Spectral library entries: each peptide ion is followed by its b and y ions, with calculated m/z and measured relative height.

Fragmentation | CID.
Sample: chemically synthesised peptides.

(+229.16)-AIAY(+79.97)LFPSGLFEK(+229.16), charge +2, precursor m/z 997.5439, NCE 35
301.207=0.09 "b1"
376.276=0.24 "y1"
414.291=0.26 "b2"
485.328=0.18 "b3"
505.318=0.11 "y2"
633.868=0.03 "y9²⁺"
652.387=0.17 "y3"
728.358=0.30 "b4"
755.383=0.01 "y10²⁺"
765.471=0.07 "y4"
790.902=0.03 "y11²⁺"
822.492=0.21 "y5"
841.442=0.56 "b5"
847.444=0.03 "y12²⁺"
909.524=0.18 "y6"
988.511=1.00 "b6"
1006.577=0.99 "y7"
1085.563=0.11 "b7"
1153.646=0.45 "y8"
1172.595=0.02 "b8"
1229.617=0.02 "b9"
1266.729=0.19 "y9"
1342.701=0.10 "b10"
1489.769=0.06 "b11"
1509.759=0.09 "y10"
1580.796=0.24 "y11"
1618.812=0.11 "b12"
1693.880=0.09 "y12"

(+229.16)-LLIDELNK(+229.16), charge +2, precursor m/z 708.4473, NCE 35
343.254=0.35 "b1"
376.276=0.13 "y1"
456.338=0.47 "b2"
490.319=0.20 "y2"
537.324=0.01 "y7²⁺"
569.422=0.30 "b3"
603.403=0.29 "y3"
684.449=1.00 "b4"
732.445=0.80 "y4"
813.492=0.26 "b5"
847.472=0.51 "y5"
926.576=0.15 "b6"
960.556=0.42 "y6"
1040.619=0.10 "b7"
1073.640=0.42 "y7"

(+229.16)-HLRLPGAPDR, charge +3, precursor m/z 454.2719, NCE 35
175.119=0.17 "y1"
306.659=0.06 "y6²⁺"
318.711=0.16 "b3²⁺"
363.201=0.01 "y7²⁺"
367.229=0.06 "b1"
375.253=0.03 "b4²⁺"
387.199=0.03 "y3"
423.779=0.01 "b5²⁺"
441.251=0.02 "y8²⁺"
480.313=0.03 "b2"
487.809=0.13 "b7²⁺"
497.793=0.04 "y9²⁺"
515.257=0.05 "y5"
536.335=0.03 "b8²⁺"
593.848=1.00 "b9²⁺"
612.310=0.14 "y6"
725.394=0.03 "y7"

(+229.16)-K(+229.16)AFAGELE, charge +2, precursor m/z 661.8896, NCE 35
261.145=0.02 "y2"
438.789=0.09 "b4²⁺"
467.300=0.09 "b5²⁺"
518.246=0.16 "y5"
531.821=1.00 "b6²⁺"
587.428=0.06 "b1"
588.363=0.58 "b7²⁺"
805.534=0.03 "b3"
876.571=0.03 "b4"
933.592=0.02 "b5"
1062.635=0.05 "b6"

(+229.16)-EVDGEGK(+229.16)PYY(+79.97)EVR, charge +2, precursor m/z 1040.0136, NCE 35
359.213=0.09 "b1"
458.281=0.06 "b2"
573.308=1.00 "b3"
630.330=0.04 "b4"
646.260=0.02 "y4"
660.831=0.01 "y8²⁺"
753.863=0.20 "y10²⁺"
759.372=0.24 "b5"
809.323=0.01 "y5"
811.377=0.06 "y11²⁺"
816.394=0.04 "b6"
860.911=0.07 "y12²⁺"
903.424=0.03 "b11²⁺"
906.376=0.29 "y6"
952.958=0.12 "b12²⁺"
1173.652=0.26 "b7"
1263.634=0.03 "y7"
1320.655=0.27 "y8"
1433.768=0.03 "b9"
1506.719=0.75 "y10"
1621.746=0.03 "y11"
1720.814=0.02 "y12"
1805.840=0.05 "b11"
1904.908=0.03 "b12"

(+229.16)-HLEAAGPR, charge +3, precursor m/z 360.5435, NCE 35
175.119=0.02 "y1"
184.118=0.02 "b1²⁺"
200.619=0.05 "y4²⁺"
236.137=0.03 "y5²⁺"
240.660=0.08 "b2²⁺"
272.172=0.07 "y2"
305.182=1.00 "b3²⁺"
329.193=0.30 "y3"
340.700=0.72 "b4²⁺"
367.229=0.37 "b1"
376.219=0.10 "b5²⁺"
400.230=0.32 "y4"
404.729=0.05 "b6²⁺"
471.267=0.68 "y5"
480.313=0.14 "b2"
600.310=0.11 "y6"
609.356=0.06 "b3"
680.393=0.02 "b4"

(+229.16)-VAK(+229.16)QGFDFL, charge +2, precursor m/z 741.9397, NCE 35
329.239=0.02 "b1"
400.276=0.01 "b2"
443.300=0.03 "b4²⁺"
471.810=0.03 "b5²⁺"
545.345=0.06 "b6²⁺"
602.858=1.00 "b7²⁺"
676.392=0.10 "b8²⁺"
757.534=0.02 "b3"
1083.604=0.02 "y7"
1154.641=0.05 "y8"

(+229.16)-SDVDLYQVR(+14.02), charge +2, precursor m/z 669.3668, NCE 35
189.135=0.02 "y1"
288.203=0.02 "y2"
317.202=0.06 "b1"
416.262=0.02 "y3"
432.229=0.51 "b2"
531.298=0.09 "b3"
579.325=0.06 "y4"
646.325=1.00 "b4"
692.409=0.95 "y5"
759.409=0.42 "b5"
807.436=0.11 "y6"
906.504=0.43 "y7"
922.472=0.21 "b6"
1021.531=0.09 "y8"
1050.531=0.29 "b7"
1149.599=0.17 "b8"

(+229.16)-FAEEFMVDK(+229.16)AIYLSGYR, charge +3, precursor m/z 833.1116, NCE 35
377.239=0.11 "b1"
395.204=0.02 "y3"
448.276=0.09 "b2"
482.236=0.06 "y4"
577.318=0.14 "b3"
595.320=0.07 "y5"
650.385=1.00 "y9²⁺"
706.361=0.21 "b4"
707.898=0.12 "y10²⁺"
757.432=0.09 "y11²⁺"
758.383=0.21 "y6"
778.415=0.15 "b9²⁺"
813.934=0.35 "b10²⁺"
822.953=0.06 "y12²⁺"
853.429=0.12 "b5"
870.476=0.31 "b11²⁺"
871.467=0.18 "y7"
896.487=0.22 "y13²⁺"
942.504=0.08 "y8"
952.007=0.18 "b12²⁺"
961.008=0.16 "y14²⁺"
984.470=0.12 "b6"
1008.549=0.16 "b13²⁺"
1025.529=0.14 "y15²⁺"
1052.065=0.10 "b14²⁺"
1061.048=0.31 "y16²⁺"
1080.576=0.09 "b15²⁺"
1083.538=0.09 "b7"
1162.108=0.21 "b16²⁺"
1198.565=0.48 "b8"
1299.762=0.05 "y9"
1414.789=0.03 "y10"
1513.858=0.01 "y11"

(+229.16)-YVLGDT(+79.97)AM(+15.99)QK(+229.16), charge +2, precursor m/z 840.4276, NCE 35
376.276=0.32 "y1"
393.234=0.25 "b1"
492.302=0.47 "b2"
504.334=0.18 "y2"
594.780=0.02 "y8²⁺"
605.386=0.49 "b3"
644.315=0.03 "y9²⁺"
651.370=0.15 "y3"
662.407=0.37 "b4"
722.407=0.82 "y4"
777.434=1.00 "b5"
903.421=0.24 "y5"
958.448=0.06 "b6"
1018.448=0.04 "y6"
1029.486=0.01 "b7"
1075.469=0.27 "y7"
1176.521=0.10 "b8"
1188.553=0.28 "y8"
1287.622=0.11 "y9"
1304.579=0.14 "b9"

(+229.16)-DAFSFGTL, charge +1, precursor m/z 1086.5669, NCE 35
345.197=0.18 "b1"
416.234=0.26 "b2"
563.303=0.56 "b3"
650.335=0.67 "b4"
742.377=0.01 "y7"
797.403=0.68 "b5"
854.425=0.74 "b6"
955.472=1.00 "b7"